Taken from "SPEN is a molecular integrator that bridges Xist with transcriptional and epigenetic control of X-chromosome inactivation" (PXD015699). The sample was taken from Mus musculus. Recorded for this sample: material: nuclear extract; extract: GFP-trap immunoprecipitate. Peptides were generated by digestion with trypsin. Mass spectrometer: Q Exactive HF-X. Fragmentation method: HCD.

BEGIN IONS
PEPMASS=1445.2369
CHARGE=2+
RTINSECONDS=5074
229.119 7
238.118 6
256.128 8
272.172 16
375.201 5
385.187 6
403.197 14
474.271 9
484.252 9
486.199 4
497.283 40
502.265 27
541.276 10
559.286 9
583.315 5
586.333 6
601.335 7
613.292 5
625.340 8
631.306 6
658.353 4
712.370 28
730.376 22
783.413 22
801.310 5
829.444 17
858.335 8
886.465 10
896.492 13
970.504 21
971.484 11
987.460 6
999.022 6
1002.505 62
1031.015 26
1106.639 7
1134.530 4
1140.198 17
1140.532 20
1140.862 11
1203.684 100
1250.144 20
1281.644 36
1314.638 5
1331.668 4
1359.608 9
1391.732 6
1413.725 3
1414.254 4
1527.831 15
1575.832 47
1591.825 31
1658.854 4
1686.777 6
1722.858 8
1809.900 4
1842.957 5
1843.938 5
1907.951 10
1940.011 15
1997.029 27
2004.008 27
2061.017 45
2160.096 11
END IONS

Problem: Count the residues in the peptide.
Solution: 28 residues.

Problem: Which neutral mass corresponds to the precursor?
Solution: Using (m/z − 1.00728) × 2, the mass is 2888.459 Da.

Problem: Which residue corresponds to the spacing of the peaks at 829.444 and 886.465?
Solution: Observed difference: 57.021. Matching residue: glycine (G). Residue mass: 57.021.

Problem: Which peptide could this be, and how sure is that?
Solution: VEVPGTFVGPPSM[+15.9949]PSGMPPLLASQPQPR
Certainty: 99%
Other contenders: n/a

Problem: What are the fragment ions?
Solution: y2+ (272.172); y4+ (497.283); y5+ (625.340); y6+ (712.370); y7+ (783.413); y8+ (896.492); y10+ (1106.639); y11+ (1203.684); y13+ (1391.732); y15+ (1575.832); y16+ (1722.858); y17+ (1809.900); y19+ (2004.008); y19++ (1002.505); y20+ (2061.017); y20++ (1031.015); y21+ (2160.096); y25++ (1281.644); b2+ (229.119); b6+ (583.315); b7+ (730.376); b8+ (829.444); b9+ (886.465); b13+ (1314.638); b17+ (1686.777); y18-CH4SO+ (1842.957); y19-CH4SO+ (1940.011); y19-CH4SO++ (970.504); y20-CH4SO+ (1997.029); y20-CH4SO++ (999.022); internal-PGT-H2O (238.118); internal-PGT (256.128); internal-PGTF (403.197); internal-PGTFV (502.265); internal-PGTFVG (559.286)

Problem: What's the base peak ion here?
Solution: m/z 1203.684 represents y11+, namely the last 11 residues (PPLLASQPQPR), charge 1+.

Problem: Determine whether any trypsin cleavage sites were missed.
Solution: Missed sites: 0.